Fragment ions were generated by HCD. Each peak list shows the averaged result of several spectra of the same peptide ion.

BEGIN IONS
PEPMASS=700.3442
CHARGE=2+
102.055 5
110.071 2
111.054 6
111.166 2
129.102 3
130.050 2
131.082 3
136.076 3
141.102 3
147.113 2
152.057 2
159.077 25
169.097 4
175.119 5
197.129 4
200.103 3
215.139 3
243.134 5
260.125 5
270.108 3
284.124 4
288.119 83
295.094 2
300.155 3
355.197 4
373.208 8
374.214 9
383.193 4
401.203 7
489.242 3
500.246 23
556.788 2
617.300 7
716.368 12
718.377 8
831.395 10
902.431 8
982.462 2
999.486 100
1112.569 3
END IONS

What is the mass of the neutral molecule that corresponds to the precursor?
The calculation (m/z − 1.00728) × 2 returns 1398.674 Da.

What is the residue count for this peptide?
Length: 13 residues.

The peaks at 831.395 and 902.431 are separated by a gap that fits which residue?
The interval measures 71.036 and matches alanine (A), residue mass 71.037.

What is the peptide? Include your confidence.
TGEIPADVQDQAR
Match confidence: 99%

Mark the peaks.
102.055	immonium E
131.082	a2
141.102	int PA-CO
159.077	b2
169.097	int PA
175.119	y1
200.103	int QA
215.139	int EI-CO
243.134	int EI
260.125	a3
270.108	b3-H2O
284.124	int PAD
288.119	b3
300.155	int GEI
373.208	a4
374.214	y3
383.193	b4-H2O
401.203	b4
489.242	y4
500.246	y9 2+
556.788	y10 2+
617.300	y5
716.368	y6
831.395	y7
902.431	y8
982.462	y9-NH3
999.486	y9
1112.569	y10

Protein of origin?
Putative reactive intermediate deaminase TdcF (tdcF, P0AGL2), residues 39 to 51.